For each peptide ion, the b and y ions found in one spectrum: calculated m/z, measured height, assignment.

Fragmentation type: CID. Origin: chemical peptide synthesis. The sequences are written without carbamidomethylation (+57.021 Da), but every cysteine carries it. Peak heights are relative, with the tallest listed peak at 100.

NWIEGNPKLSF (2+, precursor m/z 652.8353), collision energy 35
{253.118, 18} = y2
{296.179, 1} = y5(2+)
{301.130, 50} = b2
{353.200, 1} = y6(2+)
{366.202, 6} = y3
{414.214, 60} = b3
{446.232, 1} = y8(2+)
{470.238, 5} = b8(2+)
{494.297, 4} = y4
{502.774, 4} = y9(2+)
{543.256, 24} = b4
{570.296, 49} = b10(2+)
{591.350, 62} = y5
{595.814, 19} = y10(2+)
{600.278, 12} = b5
{705.393, 10} = y6
{714.321, 23} = b6
{762.414, 60} = y7
{811.373, 2} = b7
{891.457, 99} = y8
{939.468, 16} = b8
{1004.541, 100} = y9
{1052.552, 35} = b9
{1139.584, 14} = b10
{1190.620, 1} = y10

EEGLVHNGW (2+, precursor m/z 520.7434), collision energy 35
{205.097, 9} = y1
{257.114, 1} = y4(2+)
{259.092, 5} = b2
{262.119, 6} = y2
{306.648, 1} = y5(2+)
{316.114, 1} = b3
{333.166, 1} = b6(2+)
{363.190, 2} = y6(2+)
{376.162, 5} = y3
{390.188, 1} = b7(2+)
{391.701, 10} = y7(2+)
{429.198, 3} = b4
{456.222, 1} = y8(2+)
{513.220, 20} = y4
{528.266, 1} = b5
{612.289, 100} = y5
{665.325, 3} = b6
{725.373, 2} = y6
{779.368, 1} = b7
{782.394, 19} = y7
{836.390, 4} = b8
{911.437, 1} = y8

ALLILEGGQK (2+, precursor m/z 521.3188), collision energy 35
{147.113, 1} = y1
{185.128, 18} = b2
{275.171, 2} = y2
{298.213, 48} = b3
{316.174, 1} = y6(2+)
{332.193, 6} = y3
{389.214, 31} = y4
{411.297, 61} = b4
{429.258, 40} = y8(2+)
{485.800, 3} = y9(2+)
{518.257, 1} = y5
{524.381, 1} = b5
{631.341, 100} = y6
{653.423, 24} = b6
{710.445, 4} = b7
{744.425, 64} = y7
{767.466, 3} = b8
{857.509, 54} = y8
{895.525, 10} = b9
{970.593, 1} = y9

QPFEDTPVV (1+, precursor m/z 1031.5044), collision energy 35
{314.207, 19} = y3
{373.187, 4} = b3
{415.255, 21} = y4
{502.230, 7} = b4
{530.282, 2} = y5
{617.257, 15} = b5
{659.325, 11} = y6
{718.304, 100} = b6
{806.393, 26} = y7
{815.357, 8} = b7
{903.446, 7} = y8
{914.425, 81} = b8

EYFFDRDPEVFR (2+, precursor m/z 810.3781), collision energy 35
{293.113, 1} = b2
{322.187, 1} = y2
{421.256, 9} = y3
{440.182, 1} = b3
{459.743, 18} = y7(2+)
{487.206, 1} = b7(2+)
{517.257, 1} = y8(2+)
{550.298, 1} = y4
{587.250, 1} = b4
{590.791, 1} = y9(2+)
{600.254, 1} = b9(2+)
{647.351, 100} = y5
{664.325, 3} = y10(2+)
{702.277, 2} = b5
{723.322, 1} = b11(2+)
{745.857, 10} = y11(2+)
{762.378, 5} = y6
{858.378, 2} = b6
{918.479, 2} = y7
{973.405, 79} = b7
{1033.506, 1} = y8
{1070.458, 1} = b8
{1180.575, 1} = y9
{1199.500, 5} = b9
{1298.569, 2} = b10
{1327.643, 1} = y10
{1445.637, 2} = b11

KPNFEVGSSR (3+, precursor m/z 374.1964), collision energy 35
{113.581, 1} = b2(2+)
{131.579, 1} = y2(2+)
{175.095, 5} = y3(2+)
{175.119, 5} = y1
{203.606, 18} = y4(2+)
{226.155, 16} = b2
{244.137, 26} = b4(2+)
{253.140, 25} = y5(2+)
{262.151, 10} = y2
{308.658, 47} = b5(2+)
{340.198, 2} = b3
{349.183, 26} = y3
{358.192, 95} = b6(2+)
{386.703, 11} = b7(2+)
{391.196, 3} = y7(2+)
{406.204, 100} = y4
{430.219, 6} = b8(2+)
{448.217, 4} = y8(2+)
{487.266, 26} = b4
{496.743, 22} = y9(2+)
{505.273, 24} = y5
{616.309, 53} = b5
{634.315, 1} = y6
{715.377, 12} = b6
{772.399, 1} = b7
{781.384, 1} = y7
{859.431, 1} = b8

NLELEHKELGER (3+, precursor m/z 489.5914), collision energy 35
{175.119, 3} = y1
{181.095, 1} = y3(2+)
{228.134, 13} = b2
{237.637, 1} = y4(2+)
{302.158, 1} = y5(2+)
{304.162, 1} = y2
{357.177, 7} = b3
{361.183, 10} = y3
{366.206, 6} = y6(2+)
{368.685, 2} = b6(2+)
{432.732, 7} = b7(2+)
{434.735, 13} = y7(2+)
{470.261, 20} = b4
{474.267, 14} = y4
{497.254, 2} = b8(2+)
{499.257, 4} = y8(2+)
{553.796, 5} = b9(2+)
{555.799, 36} = y9(2+)
{582.306, 1} = b10(2+)
{599.304, 1} = b5
{603.310, 13} = y5
{620.320, 100} = y10(2+)
{646.828, 3} = b11(2+)
{676.862, 8} = y11(2+)
{731.405, 1} = y6
{736.362, 2} = b6
{864.457, 1} = b7
{868.464, 1} = y7
{997.506, 1} = y8

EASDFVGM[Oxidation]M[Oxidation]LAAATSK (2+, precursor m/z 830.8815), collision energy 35
{234.145, 1} = y2
{288.119, 1} = b3
{335.193, 14} = y3
{403.146, 2} = b4
{406.230, 14} = y4
{477.267, 19} = y5
{478.233, 3} = y9(2+)
{506.744, 1} = y10(2+)
{548.304, 12} = y6
{550.214, 6} = b5
{556.278, 3} = y11(2+)
{629.812, 8} = y12(2+)
{649.283, 15} = b6
{661.388, 6} = y7
{687.326, 3} = y13(2+)
{706.304, 1} = b7
{730.842, 13} = y14(2+)
{808.423, 8} = y8
{853.340, 2} = b8
{955.459, 8} = y9
{1000.375, 2} = b9
{1012.480, 100} = y10
{1111.549, 30} = y11
{1113.459, 6} = b10
{1184.496, 9} = b11
{1255.533, 9} = b12
{1258.617, 7} = y12
{1326.570, 10} = b13
{1373.644, 2} = y13
{1427.618, 4} = b14
{1460.676, 1} = y14
{1514.650, 2} = b15
{1531.713, 1} = y15